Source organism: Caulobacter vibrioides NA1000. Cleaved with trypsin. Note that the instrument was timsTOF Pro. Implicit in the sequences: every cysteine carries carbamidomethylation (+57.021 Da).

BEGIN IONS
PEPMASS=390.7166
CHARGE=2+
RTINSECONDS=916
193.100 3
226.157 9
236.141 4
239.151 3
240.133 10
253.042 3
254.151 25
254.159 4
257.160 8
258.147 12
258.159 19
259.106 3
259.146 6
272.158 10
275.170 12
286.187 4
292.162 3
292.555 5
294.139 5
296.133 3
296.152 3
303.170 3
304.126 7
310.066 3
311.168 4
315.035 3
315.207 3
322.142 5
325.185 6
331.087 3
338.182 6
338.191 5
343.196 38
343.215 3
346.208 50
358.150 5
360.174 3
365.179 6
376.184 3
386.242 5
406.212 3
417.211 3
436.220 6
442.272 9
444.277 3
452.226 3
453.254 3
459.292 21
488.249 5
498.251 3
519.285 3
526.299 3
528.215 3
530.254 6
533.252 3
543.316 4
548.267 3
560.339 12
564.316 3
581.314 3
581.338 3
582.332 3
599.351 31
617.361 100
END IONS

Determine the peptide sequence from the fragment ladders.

For precursor m/z 390.7166 and charge 2+: neutral mass 779.419 Da.

The y series is read from the C-terminus and starts from water plus a proton (19.018):
y2 275.170: +256.152 = a gap, perhaps K + Q
y3 346.208: +71.038 = A
y4 459.292: +113.084 = L/I
y5 560.339: +101.047 = T
y6 617.361: +57.022 = G
Difference between MH+ and the last y ion: 163.06 = Y

These steps get as far as YGTLA[256.152], leaving the gaps open. Any L could be I.

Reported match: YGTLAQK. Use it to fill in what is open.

256.152 Da is QK, whose residues add up to 256.154.
Calculated mass 779.418 Da; observed 779.419 Da.

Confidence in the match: 99%
Peaks accounted for:
y2 275.170
y3 346.208
y4 459.292
y5 560.339
y6 617.361
b3 322.142
y2-H2O 257.160
y2-NH3 258.147
y5-NH3 543.316
y5-NH3(2+) 272.158
y6-H2O 599.351
b3-H2O 304.126
b4-H2O 417.211
b5-H2O 488.249
int(GTLA) 343.196